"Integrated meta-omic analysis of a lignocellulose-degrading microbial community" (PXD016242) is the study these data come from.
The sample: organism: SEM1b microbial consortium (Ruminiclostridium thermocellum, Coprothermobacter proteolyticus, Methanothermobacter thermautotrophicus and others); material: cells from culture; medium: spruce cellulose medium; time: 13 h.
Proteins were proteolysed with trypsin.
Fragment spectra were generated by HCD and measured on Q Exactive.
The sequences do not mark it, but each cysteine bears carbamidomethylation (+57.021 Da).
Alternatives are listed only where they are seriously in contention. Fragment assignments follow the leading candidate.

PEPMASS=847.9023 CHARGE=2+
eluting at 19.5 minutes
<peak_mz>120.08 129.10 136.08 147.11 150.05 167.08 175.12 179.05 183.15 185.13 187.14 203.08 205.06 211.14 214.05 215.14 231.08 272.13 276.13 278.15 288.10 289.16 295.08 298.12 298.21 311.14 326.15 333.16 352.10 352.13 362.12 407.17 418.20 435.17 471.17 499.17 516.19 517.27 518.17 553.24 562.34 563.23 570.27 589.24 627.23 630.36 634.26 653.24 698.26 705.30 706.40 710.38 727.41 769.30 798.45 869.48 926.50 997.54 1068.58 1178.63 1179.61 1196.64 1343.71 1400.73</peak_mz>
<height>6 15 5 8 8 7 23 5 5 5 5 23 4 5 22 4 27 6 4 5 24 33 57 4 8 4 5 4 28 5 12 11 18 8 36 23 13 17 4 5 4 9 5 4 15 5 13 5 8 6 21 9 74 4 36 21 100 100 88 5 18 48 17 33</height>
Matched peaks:
120.08 → imm. F
175.12 → y1
183.15 → int PI-CO
205.06 → int M[Oxidation]G
211.14 → int PI
231.08 → b2-CH4SO
272.13 → y2-NH3
276.13 → int FQ
288.10 → b3-CH4SO
289.16 → y2
295.08 → b2
333.16 → int GFQ
352.10 → b3
352.13 → int M[Oxidation]GF
418.20 → y3
435.17 → b4-CH4SO
471.17 → a4
499.17 → b4
517.27 → y4
563.23 → b5-CH4SO
627.23 → b5
630.36 → y5
634.26 → b6-CH4SO
698.26 → b6
705.30 → b7-CH4SO
710.38 → y6-NH3
727.41 → y6
769.30 → b7
798.45 → y7
869.48 → y8
926.50 → y9
997.54 → y10
1068.58 → y11
1178.63 → y12-H2O
1179.61 → y12-NH3
1196.64 → y12
1343.71 → y13
1400.73 → y14
ID: M[Oxidation]M[Oxidation]GFQAAGAAPIVENR
Assignment confidence: secure, 99%
Formula: C71H115N21O23S2 | Mass error: -0.9 ppm | Cleavages seen: 14 of 15 | From protein: Threonine synthase (thrC, F4LVW5) | Position in protein: 216-231 | Order taken from the database: none